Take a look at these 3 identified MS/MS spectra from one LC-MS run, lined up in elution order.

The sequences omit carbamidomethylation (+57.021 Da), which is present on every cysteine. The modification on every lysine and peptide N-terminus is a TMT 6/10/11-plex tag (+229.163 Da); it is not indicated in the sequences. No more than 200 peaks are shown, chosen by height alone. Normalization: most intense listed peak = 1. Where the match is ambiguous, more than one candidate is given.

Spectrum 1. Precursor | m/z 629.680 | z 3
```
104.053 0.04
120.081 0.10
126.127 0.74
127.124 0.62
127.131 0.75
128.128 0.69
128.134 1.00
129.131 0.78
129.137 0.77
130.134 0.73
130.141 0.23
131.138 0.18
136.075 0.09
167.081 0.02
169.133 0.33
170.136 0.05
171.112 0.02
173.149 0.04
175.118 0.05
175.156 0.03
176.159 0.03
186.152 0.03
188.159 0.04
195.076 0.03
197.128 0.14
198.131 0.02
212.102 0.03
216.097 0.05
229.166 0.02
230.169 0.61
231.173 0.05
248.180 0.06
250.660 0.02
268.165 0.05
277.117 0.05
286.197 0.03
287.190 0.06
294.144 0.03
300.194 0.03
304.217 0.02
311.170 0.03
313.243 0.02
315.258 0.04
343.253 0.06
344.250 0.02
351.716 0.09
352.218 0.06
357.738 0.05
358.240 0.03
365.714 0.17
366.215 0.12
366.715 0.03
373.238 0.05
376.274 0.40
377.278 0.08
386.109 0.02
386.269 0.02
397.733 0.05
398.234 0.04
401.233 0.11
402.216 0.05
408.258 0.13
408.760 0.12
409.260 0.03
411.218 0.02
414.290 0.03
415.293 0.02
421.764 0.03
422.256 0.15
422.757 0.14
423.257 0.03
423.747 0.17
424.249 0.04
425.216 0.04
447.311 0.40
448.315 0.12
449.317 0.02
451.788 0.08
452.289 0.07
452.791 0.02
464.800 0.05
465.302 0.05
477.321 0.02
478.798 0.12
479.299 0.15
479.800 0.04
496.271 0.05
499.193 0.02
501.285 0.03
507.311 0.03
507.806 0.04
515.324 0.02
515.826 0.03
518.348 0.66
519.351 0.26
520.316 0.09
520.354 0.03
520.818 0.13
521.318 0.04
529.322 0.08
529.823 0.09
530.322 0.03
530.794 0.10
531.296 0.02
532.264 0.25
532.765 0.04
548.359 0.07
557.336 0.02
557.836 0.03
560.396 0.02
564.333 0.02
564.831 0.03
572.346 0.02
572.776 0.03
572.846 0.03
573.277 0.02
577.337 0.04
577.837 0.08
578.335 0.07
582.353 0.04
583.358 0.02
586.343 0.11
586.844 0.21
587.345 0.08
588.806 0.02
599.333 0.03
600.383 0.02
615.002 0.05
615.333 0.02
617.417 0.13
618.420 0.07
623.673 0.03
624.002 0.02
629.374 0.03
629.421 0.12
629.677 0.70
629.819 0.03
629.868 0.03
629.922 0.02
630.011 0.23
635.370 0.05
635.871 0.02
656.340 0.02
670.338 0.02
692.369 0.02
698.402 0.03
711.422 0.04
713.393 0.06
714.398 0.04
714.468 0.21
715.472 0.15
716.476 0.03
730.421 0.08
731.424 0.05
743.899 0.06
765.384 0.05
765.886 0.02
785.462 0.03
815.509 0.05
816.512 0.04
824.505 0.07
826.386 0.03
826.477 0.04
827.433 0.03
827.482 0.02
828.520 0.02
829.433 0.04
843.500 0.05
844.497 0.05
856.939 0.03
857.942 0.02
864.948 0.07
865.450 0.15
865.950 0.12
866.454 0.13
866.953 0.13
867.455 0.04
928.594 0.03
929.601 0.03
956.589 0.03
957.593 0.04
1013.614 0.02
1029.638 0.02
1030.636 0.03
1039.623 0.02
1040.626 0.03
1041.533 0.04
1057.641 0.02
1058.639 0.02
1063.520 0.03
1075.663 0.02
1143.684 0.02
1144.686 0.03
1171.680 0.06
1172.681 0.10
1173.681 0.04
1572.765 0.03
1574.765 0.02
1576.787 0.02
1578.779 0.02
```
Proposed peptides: {"GNPTVEVDLYTAK + a sodium ion in place of a proton (+21.982 Da) (site open)": 0.90}
What each peak is: reporter 126.127; reporter 127.124; reporter 127.131; reporter 128.128; reporter 128.134; reporter 129.131; reporter 129.137; reporter 130.134; reporter 130.141; reporter 131.138; imm(Y) 136.075; tag ion 230.169; tag ion iso1 231.173; b1 287.190; a2 373.238; y1 376.274; y1 iso1 377.278; b2 401.233; y2 447.311; y2 iso1 448.315; y2 iso2 449.317; y11^3+ 496.271; y7^2+ 530.794; y7^2+ iso1 531.296; y3 548.359; b4 599.333; prec-H2O^3+ 623.673; prec-H2O^3+ iso1 624.002; prec^3+ 629.677; b5 698.402; y4 711.422; y11^2+ 743.899; y5 824.505; b8 1063.520

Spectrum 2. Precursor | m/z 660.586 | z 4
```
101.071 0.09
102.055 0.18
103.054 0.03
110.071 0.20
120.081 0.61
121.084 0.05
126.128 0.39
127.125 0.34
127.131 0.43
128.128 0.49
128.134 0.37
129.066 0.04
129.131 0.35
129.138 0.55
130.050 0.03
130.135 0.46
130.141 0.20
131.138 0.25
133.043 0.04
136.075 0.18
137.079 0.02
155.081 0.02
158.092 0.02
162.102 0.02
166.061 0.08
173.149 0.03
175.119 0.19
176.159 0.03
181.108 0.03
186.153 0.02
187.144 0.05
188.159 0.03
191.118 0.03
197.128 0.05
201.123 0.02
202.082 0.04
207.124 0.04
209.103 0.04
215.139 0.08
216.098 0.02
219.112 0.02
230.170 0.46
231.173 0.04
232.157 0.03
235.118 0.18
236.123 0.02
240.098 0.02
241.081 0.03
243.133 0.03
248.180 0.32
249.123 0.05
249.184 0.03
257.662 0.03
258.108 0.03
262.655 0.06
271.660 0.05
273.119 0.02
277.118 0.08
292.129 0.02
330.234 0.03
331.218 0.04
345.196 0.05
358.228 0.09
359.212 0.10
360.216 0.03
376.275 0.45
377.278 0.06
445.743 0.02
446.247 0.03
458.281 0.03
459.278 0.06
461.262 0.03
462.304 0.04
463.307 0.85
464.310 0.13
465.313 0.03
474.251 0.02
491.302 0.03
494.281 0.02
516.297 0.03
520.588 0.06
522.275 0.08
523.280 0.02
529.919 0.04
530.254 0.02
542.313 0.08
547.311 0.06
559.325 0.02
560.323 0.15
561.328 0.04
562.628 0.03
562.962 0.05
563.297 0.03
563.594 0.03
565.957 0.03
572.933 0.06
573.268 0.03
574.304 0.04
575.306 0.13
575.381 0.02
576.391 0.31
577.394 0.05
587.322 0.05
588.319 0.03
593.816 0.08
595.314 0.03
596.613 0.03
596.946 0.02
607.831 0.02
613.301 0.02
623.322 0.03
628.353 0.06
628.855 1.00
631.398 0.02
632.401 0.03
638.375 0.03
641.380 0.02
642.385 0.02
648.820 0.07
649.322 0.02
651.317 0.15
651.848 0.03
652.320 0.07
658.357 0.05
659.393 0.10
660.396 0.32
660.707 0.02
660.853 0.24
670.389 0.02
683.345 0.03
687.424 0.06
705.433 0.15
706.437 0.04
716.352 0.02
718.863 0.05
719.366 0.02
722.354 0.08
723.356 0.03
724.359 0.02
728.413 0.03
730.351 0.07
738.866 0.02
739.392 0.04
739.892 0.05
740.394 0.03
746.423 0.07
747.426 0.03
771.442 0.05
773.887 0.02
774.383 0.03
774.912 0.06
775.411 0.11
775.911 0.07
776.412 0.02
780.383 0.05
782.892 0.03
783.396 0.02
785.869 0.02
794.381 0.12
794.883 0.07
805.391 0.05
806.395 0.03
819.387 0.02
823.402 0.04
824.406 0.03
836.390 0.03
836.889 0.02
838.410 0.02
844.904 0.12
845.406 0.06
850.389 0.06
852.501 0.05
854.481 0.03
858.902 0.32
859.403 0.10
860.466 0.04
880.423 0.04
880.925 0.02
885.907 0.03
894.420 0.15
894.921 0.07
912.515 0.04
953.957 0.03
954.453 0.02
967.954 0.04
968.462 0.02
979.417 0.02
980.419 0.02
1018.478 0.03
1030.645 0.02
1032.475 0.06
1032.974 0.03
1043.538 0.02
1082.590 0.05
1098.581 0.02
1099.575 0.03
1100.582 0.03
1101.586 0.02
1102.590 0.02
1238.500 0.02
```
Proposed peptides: {"QTTVSNSQQAYQEAFEISK plus a sodium ion in place of a proton (+21.982 Da), site not determined": 0.90}
What each peak is: imm(Q) 101.071; imm(E) 102.055; imm(F) 120.081; imm(F) iso1 121.084; reporter 126.128; reporter 127.125; reporter 127.131; reporter 128.128; reporter 128.134; reporter 129.131; reporter 129.138; reporter 130.135; reporter 130.141; reporter 131.138; imm(Y) 136.075; imm(Y) iso1 137.079; tag ion 230.170; tag ion iso1 231.173; y2^2+ 232.157; a1 330.234; b1 358.228; y1 376.275; y1 iso1 377.278; b2 459.278; y2 463.307; y2 iso1 464.310; y2 iso2 465.313; b3-H2O 542.313; b3 560.323; b3 iso1 561.328; y3 576.391; y3 iso1 577.394; b4-H2O 641.380; b4-H2O iso1 642.385; y9^2+ 683.345; y4-H2O 687.424; y4 705.433; y4 iso1 706.437; y10^2+ 718.863; y10^2+ iso1 719.366; b5-H2O 728.413; b5 746.423; b5 iso1 747.426; y11-H2O^2+ 773.887; y11-NH3^2+ 774.383; y11^2+ 782.892; y11^2+ iso1 783.396; y12-NH3^2+ 838.410; y5 852.501; b6 860.466

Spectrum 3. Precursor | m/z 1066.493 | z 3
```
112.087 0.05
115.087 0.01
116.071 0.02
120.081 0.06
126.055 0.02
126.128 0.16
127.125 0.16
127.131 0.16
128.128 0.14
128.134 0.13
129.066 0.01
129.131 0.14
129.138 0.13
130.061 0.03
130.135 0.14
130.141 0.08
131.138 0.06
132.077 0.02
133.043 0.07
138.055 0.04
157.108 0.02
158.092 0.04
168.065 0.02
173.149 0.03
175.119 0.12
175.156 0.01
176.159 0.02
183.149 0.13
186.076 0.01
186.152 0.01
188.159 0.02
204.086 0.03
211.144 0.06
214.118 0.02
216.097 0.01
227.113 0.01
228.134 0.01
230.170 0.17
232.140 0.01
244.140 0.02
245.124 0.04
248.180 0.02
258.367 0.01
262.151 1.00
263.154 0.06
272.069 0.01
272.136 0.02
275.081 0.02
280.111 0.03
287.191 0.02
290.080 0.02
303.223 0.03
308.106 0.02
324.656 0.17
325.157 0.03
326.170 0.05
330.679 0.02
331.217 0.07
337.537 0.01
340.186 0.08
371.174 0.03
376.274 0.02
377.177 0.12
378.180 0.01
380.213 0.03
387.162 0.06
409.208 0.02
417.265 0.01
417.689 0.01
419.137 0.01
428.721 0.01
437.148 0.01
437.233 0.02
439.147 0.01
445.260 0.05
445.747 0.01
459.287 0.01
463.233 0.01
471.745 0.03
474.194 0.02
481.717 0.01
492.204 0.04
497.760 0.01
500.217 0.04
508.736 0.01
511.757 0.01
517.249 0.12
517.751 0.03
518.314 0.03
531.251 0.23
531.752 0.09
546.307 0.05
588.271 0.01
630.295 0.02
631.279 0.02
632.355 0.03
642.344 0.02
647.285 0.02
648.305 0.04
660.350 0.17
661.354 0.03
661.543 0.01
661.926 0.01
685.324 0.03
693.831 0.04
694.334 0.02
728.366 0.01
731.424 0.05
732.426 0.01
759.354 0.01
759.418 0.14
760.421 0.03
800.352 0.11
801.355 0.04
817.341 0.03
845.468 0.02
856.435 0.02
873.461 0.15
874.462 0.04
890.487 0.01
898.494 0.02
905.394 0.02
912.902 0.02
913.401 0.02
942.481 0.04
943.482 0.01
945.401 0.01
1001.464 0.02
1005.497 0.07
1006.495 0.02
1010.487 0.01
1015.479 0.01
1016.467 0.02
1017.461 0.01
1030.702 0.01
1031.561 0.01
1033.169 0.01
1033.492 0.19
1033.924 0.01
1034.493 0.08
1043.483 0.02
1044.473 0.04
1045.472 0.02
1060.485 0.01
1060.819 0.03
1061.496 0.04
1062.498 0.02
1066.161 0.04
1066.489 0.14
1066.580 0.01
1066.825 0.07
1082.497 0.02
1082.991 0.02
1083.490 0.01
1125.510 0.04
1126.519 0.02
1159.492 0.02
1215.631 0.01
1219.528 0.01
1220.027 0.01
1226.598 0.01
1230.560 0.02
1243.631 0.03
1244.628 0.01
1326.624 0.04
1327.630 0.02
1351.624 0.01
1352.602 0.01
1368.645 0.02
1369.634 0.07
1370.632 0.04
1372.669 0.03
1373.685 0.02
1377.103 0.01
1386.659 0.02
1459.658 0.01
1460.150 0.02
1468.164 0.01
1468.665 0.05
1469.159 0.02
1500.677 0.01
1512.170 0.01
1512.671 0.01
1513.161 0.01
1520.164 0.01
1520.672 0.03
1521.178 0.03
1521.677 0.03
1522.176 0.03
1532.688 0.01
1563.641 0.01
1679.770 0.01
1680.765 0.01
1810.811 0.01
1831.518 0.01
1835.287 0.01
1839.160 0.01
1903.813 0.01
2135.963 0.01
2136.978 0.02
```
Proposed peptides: {"TNTNVNCPIECFMPLDVQADRDDSR as its M+1 isotope": 0.99}
What each peak is: imm(R-NH3) 112.087; imm(F) 120.081; reporter 126.128; reporter 127.125; reporter 127.131; reporter 128.128; reporter 128.134; reporter 129.131; reporter 129.138; reporter 130.135; reporter 130.141; reporter 131.138; imm(C(cam)) 133.043; y1-H2O 157.108; y1-NH3 158.092; y1 175.119; internal PI-CO 183.149; internal PI 211.144; internal NV 214.118; internal NT 216.097; internal VQ 228.134; tag ion 230.170; y2-H2O 244.140; y2-NH3 245.124; y2 262.151; y2 iso1 263.154; internal EC-H2O 272.069; internal DR 272.136; internal NC 275.081; internal CF-CO 280.111; internal EC 290.080; a1 303.223; internal CF 308.106; y5^2+ 324.656; y5^2+ iso1 325.157; internal PLD 326.170; b1 331.217; internal PIE 340.186; internal CPI 371.174; y3 377.177; y3 iso1 378.180; internal DRD 387.162; a2 417.265; y7^2+ 417.689; internal ECF-H2O 419.137; internal ECF 437.148; internal CFM 439.147; b2 445.260; y4-H2O 474.194; y8^2+ 481.717; y4 492.204; internal CPIE 500.217; a3 518.314; y9^2+ 531.251; y9^2+ iso1 531.752; b3 546.307; y5-H2O 630.295; y5-NH3 631.279; a4 632.355; b4-H2O 642.344; internal PIECF 647.285; y5 648.305; b4 660.350; b4 iso1 661.354; y12-NH3^2+ 685.324; y12^2+ 693.831; y12^2+ iso1 694.334; a5 731.424; a5 iso1 732.426; y13^2+ 759.354; b5 759.418; b5 iso1 760.421; y7-NH3 817.341; a6 845.468; b6-NH3 856.435; b6 873.461; b6 iso1 874.462; y15^2+ 912.902; y15^2+ iso1 913.401; y8-NH3 945.401; a7 1005.497; a7 iso1 1006.495; b7-H2O 1015.479; b7-NH3 1016.467; b7 1033.492; b7 iso1 1034.493; y9-H2O 1043.483; y9-NH3 1044.473; y9-NH3 iso1 1045.472; prec-NH3^3+ 1060.485; prec-NH3^3+ iso1 1060.819; y9 1061.496; y9 iso1 1062.498; prec^3+ 1066.161; prec^3+ iso1 1066.489; prec^3+ iso2 1066.825; y18^2+ 1082.497; y18^2+ iso1 1082.991; y18^2+ iso2 1083.490; y10-NH3 1159.492; a9 1215.631; y20^2+ 1219.528; y20^2+ iso1 1220.027; b9-NH3 1226.598; b9 1243.631; b9 iso1 1244.628; y12-H2O 1368.645; y12-NH3 1369.634; y12-NH3 iso1 1370.632; b10 1372.669; y12 1386.659; b23-NH3^2+ 1459.658; b23-NH3^2+ iso1 1460.150; b23^2+ 1468.164; b23^2+ iso1 1468.665; b23^2+ iso2 1469.159; y13-NH3 1500.677; b11 1532.688; b12 1679.770; b12 iso1 1680.765; b13 1810.811; b16 2135.963; b16 iso1 2136.978

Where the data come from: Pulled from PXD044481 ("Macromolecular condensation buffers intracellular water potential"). Sampled organism(s): Mus musculus. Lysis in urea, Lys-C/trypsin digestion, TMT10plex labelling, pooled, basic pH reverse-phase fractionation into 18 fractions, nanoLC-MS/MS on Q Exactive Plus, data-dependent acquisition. Sample conditions: material: primary lung fibroblasts; tmt channels: control, hypoosmotic, hyperosmotic, low temperature, high temperature (duplicates) mixed in one run. The digestion used trypsin. Fragmentation | HCD.